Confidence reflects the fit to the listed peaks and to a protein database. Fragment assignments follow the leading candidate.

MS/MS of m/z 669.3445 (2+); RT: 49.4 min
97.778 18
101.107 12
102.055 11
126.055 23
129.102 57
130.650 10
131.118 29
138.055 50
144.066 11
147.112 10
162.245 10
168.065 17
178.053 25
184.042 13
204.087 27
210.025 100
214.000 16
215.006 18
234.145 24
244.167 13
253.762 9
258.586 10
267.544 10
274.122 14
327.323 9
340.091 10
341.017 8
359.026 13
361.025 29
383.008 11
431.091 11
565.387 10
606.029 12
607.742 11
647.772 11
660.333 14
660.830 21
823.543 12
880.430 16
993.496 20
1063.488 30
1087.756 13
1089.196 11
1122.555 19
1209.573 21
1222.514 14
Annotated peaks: 147.112 y1 +K | 234.145 y2 +S | 880.430 y8 | 993.496 y9 +L | 1122.555 y10 +E | 1209.573 y11 +S | 129.102 y1-H2O | 101.107 a1 | 660.333 precursor-H2O++ | 660.830 precursor-NH3++ | 102.055 immonium E
Match: KSELSEELSTSK (0.99)
Formula: C55H96N14O24
Calculated mass: 1336.6722 Da
Intensity explained: 26%
Backbone bonds with an ion: 6 of 11
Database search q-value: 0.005
Source protein: Progesterone immunomodulatory binding factor 1 (Pibf1, E9Q6K3)
Position in protein: 205-216
Residues the ladder does not order: S5-T10

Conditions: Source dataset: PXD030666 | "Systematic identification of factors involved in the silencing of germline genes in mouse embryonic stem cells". Sample source (organism): Mus musculus. Lysis in Tris/NaCl/Triton buffer with sonication; anti-USP7 immunoprecipitation on Protein A/G magnetic beads; SDS elution; trypsin digestion; nanoLC-MS/MS on EASY-nLC 1000 coupled to a Q Exactive Plus. Sample conditions: material: embryonic stem cells; genotype: Usp7 knockout; treatment: anti-USP7 immunoprecipitation; extract: USP7 immunoprecipitate. Enzyme used for proteolysis: trypsin. The data come from Q Exactive Plus.